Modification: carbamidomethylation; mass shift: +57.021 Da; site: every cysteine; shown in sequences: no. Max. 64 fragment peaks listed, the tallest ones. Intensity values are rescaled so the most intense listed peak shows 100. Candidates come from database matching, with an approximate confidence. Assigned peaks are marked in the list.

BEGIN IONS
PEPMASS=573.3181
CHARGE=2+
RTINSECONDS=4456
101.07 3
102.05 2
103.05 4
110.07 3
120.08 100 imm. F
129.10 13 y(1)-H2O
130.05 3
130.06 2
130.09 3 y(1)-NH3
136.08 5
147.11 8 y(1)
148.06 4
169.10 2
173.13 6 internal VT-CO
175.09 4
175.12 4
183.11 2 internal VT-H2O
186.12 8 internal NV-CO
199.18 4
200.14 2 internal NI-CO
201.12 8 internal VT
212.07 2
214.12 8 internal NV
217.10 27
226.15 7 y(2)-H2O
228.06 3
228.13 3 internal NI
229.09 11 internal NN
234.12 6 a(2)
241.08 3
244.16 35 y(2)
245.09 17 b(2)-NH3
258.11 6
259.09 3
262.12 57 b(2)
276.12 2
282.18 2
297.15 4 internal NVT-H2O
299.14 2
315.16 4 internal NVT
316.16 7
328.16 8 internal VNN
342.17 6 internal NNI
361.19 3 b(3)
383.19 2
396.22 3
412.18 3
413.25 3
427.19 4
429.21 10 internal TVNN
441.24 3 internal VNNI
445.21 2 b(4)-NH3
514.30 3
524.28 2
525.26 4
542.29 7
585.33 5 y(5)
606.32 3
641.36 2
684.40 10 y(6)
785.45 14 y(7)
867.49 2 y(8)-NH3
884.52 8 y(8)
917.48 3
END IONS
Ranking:
1) FNVTVNNIPK - 0.99
Molecular formula: C52H84N14O15; Theoretical neutral mass: 1144.6241 Da; Share of listed intensity explained: 73%; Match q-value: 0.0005; Source protein: CDP-diacylglycerol--serine O-phosphatidyltransferase (DASC09_007180, A0AAV5QEY0); Residues whose order the peaks leave open: F1-N2, N6-I8

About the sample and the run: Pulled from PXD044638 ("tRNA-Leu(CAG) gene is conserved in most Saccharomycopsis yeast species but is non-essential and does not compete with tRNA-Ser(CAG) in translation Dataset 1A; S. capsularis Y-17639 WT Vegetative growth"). Sample species: Saccharomycopsis capsularis. Proteins were digested with trypsin. Spectra were recorded on Q Exactive using HCD fragmentation.